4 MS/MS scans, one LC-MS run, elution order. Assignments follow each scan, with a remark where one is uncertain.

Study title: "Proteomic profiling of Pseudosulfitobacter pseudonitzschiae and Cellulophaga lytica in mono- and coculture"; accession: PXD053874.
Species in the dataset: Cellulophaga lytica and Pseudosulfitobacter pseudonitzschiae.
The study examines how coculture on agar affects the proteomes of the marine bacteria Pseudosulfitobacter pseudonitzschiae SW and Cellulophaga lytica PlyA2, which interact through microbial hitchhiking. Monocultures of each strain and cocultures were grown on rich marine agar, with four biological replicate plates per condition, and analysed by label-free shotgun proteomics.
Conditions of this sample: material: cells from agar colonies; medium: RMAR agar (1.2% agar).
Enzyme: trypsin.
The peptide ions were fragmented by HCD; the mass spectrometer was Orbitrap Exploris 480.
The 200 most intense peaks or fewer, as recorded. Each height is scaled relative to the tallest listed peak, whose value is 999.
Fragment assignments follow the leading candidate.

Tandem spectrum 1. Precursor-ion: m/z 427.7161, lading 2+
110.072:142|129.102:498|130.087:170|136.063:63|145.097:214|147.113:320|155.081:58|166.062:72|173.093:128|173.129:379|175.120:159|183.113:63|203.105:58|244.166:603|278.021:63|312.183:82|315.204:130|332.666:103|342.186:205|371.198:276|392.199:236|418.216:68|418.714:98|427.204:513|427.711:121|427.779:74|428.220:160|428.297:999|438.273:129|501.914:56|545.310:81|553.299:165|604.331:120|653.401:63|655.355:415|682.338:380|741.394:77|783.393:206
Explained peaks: 129.102 is y1-H2O, 130.087 is y1-NH3, 145.097 is a2, 147.113 is y1, 155.081 is b2-H2O, 173.093 is b2, 332.666 is y5-H2O++, 392.199 is y6++, 418.714 is p-H2O++, 438.273 is y3, 553.299 is y4, 682.338 is y5, 783.393 is y6
Hits:
1. ATEDYKK [good]

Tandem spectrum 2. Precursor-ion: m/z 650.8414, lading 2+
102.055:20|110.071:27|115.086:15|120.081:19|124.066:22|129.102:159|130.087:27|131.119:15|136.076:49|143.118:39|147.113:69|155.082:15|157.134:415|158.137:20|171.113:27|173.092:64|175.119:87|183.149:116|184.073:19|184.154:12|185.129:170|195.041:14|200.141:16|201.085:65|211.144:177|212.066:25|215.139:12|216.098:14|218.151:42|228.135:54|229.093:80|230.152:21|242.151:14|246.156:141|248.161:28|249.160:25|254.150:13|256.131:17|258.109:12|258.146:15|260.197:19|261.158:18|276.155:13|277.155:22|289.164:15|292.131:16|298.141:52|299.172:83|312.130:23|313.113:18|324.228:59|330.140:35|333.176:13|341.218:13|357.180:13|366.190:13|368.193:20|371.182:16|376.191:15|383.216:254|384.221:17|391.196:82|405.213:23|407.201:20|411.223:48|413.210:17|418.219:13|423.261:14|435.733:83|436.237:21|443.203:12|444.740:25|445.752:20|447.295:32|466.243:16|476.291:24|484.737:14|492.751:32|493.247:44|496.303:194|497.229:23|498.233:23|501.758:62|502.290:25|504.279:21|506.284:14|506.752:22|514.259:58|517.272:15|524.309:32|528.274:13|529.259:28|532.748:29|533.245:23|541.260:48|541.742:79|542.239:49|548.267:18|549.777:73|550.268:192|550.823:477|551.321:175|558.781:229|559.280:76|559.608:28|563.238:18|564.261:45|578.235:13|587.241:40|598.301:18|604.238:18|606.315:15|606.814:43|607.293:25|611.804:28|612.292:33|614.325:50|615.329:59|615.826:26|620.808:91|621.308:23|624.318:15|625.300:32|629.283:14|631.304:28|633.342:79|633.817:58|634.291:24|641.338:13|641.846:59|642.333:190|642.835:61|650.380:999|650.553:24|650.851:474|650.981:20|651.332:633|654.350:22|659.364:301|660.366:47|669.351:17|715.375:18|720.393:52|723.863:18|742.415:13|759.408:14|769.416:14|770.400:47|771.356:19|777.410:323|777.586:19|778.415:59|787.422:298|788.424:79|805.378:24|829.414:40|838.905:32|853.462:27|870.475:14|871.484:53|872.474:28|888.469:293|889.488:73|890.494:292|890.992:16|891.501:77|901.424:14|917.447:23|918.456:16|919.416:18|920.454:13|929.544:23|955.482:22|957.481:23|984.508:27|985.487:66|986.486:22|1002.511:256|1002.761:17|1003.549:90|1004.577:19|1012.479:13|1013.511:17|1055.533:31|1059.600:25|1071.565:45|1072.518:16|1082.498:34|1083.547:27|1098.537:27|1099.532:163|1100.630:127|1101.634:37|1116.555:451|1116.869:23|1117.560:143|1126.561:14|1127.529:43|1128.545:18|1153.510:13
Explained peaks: none made
Hits: unidentified

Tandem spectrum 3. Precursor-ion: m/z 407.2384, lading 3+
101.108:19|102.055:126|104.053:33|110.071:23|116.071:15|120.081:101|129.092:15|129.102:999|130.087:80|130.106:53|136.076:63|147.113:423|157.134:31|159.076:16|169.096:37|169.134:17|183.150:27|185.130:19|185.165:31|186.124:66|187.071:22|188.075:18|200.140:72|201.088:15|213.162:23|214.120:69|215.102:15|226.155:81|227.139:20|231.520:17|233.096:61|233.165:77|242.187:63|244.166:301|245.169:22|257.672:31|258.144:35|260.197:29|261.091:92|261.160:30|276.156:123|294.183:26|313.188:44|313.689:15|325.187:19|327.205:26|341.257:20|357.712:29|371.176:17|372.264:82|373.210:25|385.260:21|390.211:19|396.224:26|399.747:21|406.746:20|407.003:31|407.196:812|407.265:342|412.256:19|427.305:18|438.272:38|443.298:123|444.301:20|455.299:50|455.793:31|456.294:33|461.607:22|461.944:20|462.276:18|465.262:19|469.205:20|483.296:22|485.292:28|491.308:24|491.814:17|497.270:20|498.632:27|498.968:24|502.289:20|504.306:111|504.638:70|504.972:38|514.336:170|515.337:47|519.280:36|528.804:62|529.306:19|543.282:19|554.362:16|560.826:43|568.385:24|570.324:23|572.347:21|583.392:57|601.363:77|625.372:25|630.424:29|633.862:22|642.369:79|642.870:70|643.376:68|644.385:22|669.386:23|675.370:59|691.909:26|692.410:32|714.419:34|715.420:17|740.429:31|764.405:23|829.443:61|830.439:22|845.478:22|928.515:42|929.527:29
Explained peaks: none made
Hits: no peptide assigned
Seems to contain ions of: IKVNIKVDAEAAKPK (4+), giving 147.113 is y1, 242.187 is b2, 244.166 is y2, 341.257 is b3, 443.298 is y4, 455.299 is b4, 514.336 is y5, 568.385 is b5, 643.376 is y6, 714.419 is y7, 829.443 is y8, 928.515 is y9

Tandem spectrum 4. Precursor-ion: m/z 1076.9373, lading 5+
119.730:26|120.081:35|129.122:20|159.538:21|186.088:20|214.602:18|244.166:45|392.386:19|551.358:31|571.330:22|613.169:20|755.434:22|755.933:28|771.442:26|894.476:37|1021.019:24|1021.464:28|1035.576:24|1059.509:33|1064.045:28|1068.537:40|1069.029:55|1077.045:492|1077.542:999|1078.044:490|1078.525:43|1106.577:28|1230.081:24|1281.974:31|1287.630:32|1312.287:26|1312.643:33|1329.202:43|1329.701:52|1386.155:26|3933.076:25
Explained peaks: none made
Hits: none found